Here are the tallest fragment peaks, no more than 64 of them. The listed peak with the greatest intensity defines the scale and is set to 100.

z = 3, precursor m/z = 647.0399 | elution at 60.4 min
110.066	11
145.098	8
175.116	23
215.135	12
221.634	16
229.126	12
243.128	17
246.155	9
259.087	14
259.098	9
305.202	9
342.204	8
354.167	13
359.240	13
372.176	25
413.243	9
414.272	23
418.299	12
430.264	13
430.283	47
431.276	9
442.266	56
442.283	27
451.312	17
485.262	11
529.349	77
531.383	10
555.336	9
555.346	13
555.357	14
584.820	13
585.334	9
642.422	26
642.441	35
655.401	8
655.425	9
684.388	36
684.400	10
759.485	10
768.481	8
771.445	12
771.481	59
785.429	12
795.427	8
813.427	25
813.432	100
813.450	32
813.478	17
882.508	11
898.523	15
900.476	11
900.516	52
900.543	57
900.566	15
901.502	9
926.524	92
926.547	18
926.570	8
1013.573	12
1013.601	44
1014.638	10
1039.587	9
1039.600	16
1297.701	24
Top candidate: (itraq8)-HLEELLEELVAIAR [0.99]
Modifications: an iTRAQ 8-plex tag on the N-terminus; Mass error: -5.9 ppm; Intensity explained: 56%; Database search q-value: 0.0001; Protein match: 3-deoxy-8-phosphooctulonate synthase (Ahy_A04g017877, A0A445DCB5); Location: 260-273; Organism: Arachis hypogaea; Precursor neutral mass: 1938.098 Da
Ions assigned: y1 (175.12), y2 (246.16), y3 (359.24), y4 (430.28), y5 (529.35), y6 (642.42), y7 (771.48), y8 (900.52), y9 (1013.60), b1 (442.27), b2 (555.36), b3 (684.40), b4 (813.45), b5 (926.52), b6 (1039.60), b7²⁺ (584.82), b8 (1297.70), y2-NH3 (229.13), y4-NH3 (413.24), y8-H2O (882.51), y10-NH3²⁺ (555.34), y12-NH3²⁺ (684.39), b4-H2O (795.43), a1 (414.27), internal ELV (342.20), internal LEE-H2O (354.17), internal LEE (372.18), internal LEEL (485.26)

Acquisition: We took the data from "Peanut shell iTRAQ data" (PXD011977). The sample analysed here came from Arachis hypogaea. Sample conditions: run type: fraction series; material: shell; extract: high-pH reversed-phase peptide fraction; itraq channels: mixed treatment conditions. The digesting enzyme was trypsin. The mass spectrometer was TripleTOF 5600.